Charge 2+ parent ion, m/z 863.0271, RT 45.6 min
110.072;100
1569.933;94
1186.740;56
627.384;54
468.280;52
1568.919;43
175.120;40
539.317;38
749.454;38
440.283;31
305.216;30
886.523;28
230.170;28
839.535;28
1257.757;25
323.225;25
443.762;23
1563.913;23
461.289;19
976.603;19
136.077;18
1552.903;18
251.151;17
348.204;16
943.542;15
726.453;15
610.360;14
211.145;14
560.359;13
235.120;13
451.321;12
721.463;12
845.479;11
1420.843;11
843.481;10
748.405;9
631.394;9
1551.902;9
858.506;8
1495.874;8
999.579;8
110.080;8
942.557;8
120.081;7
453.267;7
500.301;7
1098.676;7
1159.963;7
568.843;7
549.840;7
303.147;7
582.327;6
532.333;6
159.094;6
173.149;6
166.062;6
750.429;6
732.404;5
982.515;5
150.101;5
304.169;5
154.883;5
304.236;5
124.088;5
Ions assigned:
* 175.120 = y1 +R
* 627.384 = y5
* 726.453 = y6 +V
* 839.535 = y7 +L
* 976.603 = y8 +H
* 1186.740 = y10 +PL
* 1257.757 = y11 +A
* 468.280 = b1 +[TMTpro]-Y
* 539.317 = b2 +A
* 749.454 = b4 +PL
* 886.523 = b5 +H
* 999.579 = b6 +L
* 500.301 = b6++
* 1098.676 = b7 +V
* 549.840 = b7++
* 610.360 = y5-NH3
* 440.283 = a1
* 721.463 = a4
* 211.145 = internal PL
* 251.151 = internal LH
* 348.204 = internal PLH
* 461.289 = internal PLHL
* 560.359 = internal PLHLV
* 110.072 = immonium H
* 136.077 = immonium Y
* 305.216 = tag ion
Best candidate: [TMTpro]-YAPLHLVPLIER
Probability correct: 0.99
Molecular formula: C76[13C]7H134N18[15N]2O19
Precursor error: +5.0 ppm
Explained intensity: 59%
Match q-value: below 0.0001
Observed mass: 1724.040 Da
Residues whose order the peaks leave open: P3-L4, P8-E11

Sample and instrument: Sample: Mus musculus. Experimental condition: material: medial prefrontal cortex. The protease here was trypsin. Tandem mass spectra were obtained on Orbitrap Fusion Lumos.